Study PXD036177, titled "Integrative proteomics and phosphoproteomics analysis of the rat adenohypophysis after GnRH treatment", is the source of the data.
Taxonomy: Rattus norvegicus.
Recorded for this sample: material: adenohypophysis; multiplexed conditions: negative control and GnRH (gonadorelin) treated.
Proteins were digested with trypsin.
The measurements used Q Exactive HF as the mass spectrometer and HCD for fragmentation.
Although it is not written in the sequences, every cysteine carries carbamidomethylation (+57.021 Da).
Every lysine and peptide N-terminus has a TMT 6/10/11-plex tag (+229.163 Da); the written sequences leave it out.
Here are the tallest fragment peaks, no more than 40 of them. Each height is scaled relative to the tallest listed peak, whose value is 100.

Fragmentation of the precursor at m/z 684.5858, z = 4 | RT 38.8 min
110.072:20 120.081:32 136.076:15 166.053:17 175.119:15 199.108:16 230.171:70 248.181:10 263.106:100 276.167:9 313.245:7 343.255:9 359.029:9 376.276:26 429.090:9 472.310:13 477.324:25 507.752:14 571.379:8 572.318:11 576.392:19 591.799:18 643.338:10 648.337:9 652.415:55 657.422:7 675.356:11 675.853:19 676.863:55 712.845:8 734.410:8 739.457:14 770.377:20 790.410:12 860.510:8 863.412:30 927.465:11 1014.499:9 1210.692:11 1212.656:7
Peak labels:
- 166.05: y1 +M(ox)
- 263.11: y2 +P
- 734.41: y4 +NK
- 643.34: b3 +FHE
- 790.41: b4 +F
- 927.47: b5 +H
- 1014.50: b6 +S
- 507.75: b6++
- 591.80: b8++ +PA
- 648.34: b9++ +L
- 770.38: b11++ +ED
- 863.41: b13++ +AD
- 199.11: y2-CH4SO
- 110.07: immonium H
- 120.08: immonium F
- 230.17: tag ion
Proposed sequence: FHEFHSPALEDADFENKPM(ox) [near certain, 98%]
Elemental formula: C118[13C]8H181N27[15N]2O37S; Monoisotopic mass: 2734.3103 Da; Precursor mass error: +1.4 ppm; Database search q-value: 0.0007; From protein: EH-domain containing 4 (Ehd4, Q8R3Z7); Location: 53-71; Protein's organism: Rattus norvegicus; Neutral mass: 2734.314 Da; Termini: one end was not made by the enzyme; Order not shown by the fragments: F1-E3, P7-A8, E10-D11, A12-D13, F14-E15, N16-K17